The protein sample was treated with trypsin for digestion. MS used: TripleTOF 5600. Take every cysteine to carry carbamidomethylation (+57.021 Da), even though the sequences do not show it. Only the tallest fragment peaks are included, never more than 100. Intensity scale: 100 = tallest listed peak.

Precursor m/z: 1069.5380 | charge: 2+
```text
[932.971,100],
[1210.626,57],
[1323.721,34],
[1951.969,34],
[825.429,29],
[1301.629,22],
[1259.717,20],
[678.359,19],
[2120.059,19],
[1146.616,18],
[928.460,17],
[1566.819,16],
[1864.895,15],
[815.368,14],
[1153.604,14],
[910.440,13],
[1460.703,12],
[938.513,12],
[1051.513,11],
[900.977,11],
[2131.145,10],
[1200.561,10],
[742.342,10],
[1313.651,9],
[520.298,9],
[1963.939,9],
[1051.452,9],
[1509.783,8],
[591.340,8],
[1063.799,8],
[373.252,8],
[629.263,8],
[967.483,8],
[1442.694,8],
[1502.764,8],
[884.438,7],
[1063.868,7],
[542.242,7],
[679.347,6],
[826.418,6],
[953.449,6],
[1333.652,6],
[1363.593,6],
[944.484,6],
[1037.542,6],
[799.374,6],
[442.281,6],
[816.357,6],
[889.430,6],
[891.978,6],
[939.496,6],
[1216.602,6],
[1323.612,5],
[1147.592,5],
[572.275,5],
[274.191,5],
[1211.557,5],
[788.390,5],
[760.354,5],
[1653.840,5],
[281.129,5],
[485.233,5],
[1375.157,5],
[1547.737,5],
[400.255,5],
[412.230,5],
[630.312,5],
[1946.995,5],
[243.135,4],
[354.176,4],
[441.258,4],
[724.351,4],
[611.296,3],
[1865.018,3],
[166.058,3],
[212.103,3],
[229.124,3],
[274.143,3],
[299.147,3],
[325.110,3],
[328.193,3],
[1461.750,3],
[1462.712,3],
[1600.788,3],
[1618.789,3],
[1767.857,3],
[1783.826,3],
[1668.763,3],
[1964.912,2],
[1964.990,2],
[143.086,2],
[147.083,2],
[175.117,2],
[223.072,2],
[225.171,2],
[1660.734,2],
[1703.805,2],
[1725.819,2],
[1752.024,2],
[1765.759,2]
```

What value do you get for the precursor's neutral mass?
Subtract 1.00728 from the m/z and multiply the result by 2: 2137.061 Da.

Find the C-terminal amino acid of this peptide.
Arginine [R].

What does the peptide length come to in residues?
21 residues in total.

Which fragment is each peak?
  175.12 y1
  274.19 y2
  373.25 y3
  520.30 y4
  591.34 y5
  678.36 y6
  825.43 y7
  938.51 y8
  1153.60 y10
  1210.63 y11
  1323.72 y12
  1509.78 y13
  1566.82 y14
  1653.84 y15
  1767.86 y17
  884.44 y17++
  932.97 y18++
  1951.97 y19
  274.14 b3
  485.23 b6
  572.28 b7
  815.37 b9
  928.46 b10
  1200.56 b13
  1313.65 b14
  1460.70 b15
  1547.74 b16
  1618.79 b17
  1864.90 b19
  1963.94 b20
  1259.72 y12-CH4SO
  900.98 y18-CH4SO++
  967.48 y19-H2O++
  910.44 b10-H2O
  1442.69 b15-H2O
  1600.79 b17-H2O
  1037.54 p-CH4SO++
  212.10 internal-PGG

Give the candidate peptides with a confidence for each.
SVSPGGSGWLGSQLFSAM(ox)VVR
Confidence in the match: confident, 99%
Lower-ranked matches: -

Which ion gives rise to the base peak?
It is y18++ at m/z 932.971: the last 18 residues (PGGSGWLGSQLFSAMVVR), charge 2+.

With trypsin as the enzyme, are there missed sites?
Zero.